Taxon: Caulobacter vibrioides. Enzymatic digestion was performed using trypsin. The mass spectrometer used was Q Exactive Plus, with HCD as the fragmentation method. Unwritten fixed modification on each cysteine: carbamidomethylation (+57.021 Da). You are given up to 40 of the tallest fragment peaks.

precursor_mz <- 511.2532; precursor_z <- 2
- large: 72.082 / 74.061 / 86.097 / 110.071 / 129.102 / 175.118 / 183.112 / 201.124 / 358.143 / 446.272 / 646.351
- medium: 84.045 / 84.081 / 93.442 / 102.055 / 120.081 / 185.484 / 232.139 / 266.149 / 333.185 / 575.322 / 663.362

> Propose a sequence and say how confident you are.
EVM[Oxidation]AELTGR [99%]

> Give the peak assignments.
| m/z | ion |
|---|---|
| 175.118 | y1 |
| 232.139 | y2 |
| 333.185 | y3 |
| 446.272 | y4 |
| 575.322 | y5 |
| 646.351 | y6 |
| 358.143 | b3-H2O |
| 102.055 | a1 |
| 201.124 | a2 |
| 72.082 | imm V |
| 74.061 | imm T |
| 84.045 | imm E-H2O |
| 86.097 | imm L/I |

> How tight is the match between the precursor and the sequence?
Theoretical m/z = 511.2528, thus error = +0.8 ppm.